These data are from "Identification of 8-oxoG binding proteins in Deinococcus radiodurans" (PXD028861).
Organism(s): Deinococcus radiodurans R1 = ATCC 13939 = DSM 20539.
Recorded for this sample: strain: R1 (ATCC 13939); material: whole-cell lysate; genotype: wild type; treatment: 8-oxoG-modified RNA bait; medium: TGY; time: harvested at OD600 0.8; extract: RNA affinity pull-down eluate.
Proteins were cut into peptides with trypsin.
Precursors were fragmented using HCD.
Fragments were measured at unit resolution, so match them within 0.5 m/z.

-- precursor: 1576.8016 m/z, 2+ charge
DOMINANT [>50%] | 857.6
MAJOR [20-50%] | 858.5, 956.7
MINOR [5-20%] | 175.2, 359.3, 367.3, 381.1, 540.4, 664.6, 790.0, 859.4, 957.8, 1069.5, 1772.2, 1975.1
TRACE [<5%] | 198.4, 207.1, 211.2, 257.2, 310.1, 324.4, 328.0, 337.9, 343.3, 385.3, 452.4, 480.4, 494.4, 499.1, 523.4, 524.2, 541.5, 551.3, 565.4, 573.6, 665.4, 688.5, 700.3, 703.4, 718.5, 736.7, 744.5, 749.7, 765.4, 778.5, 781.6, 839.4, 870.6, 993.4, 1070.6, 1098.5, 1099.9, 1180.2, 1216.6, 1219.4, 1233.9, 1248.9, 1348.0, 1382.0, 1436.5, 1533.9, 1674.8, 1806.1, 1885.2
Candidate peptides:
1. LGIPVIALADTDSDPDVIDYIVPGNDDAIR [0.90]
Mods: none
Elemental formula: C139H222N34O49
Calculated monoisotopic mass: 3151.5925 Da
Precursor mass error: -1.2 ppm
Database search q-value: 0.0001
Peak assignments:
m/z 857.6: y8
m/z 956.7: y9
m/z 858.5: y8 13C
m/z 359.3: y3
m/z 175.2: y1
m/z 957.8: y9 13C
m/z 1069.5: y10
m/z 664.6: b7
m/z 1772.2: y16
m/z 1348.0: y12
m/z 480.4: b5
m/z 703.4: y6
m/z 452.4: a5
m/z 1070.6: y10 13C
m/z 1248.9: b13-H2O
m/z 1806.1: b18
m/z 749.7: a8
m/z 565.4: a6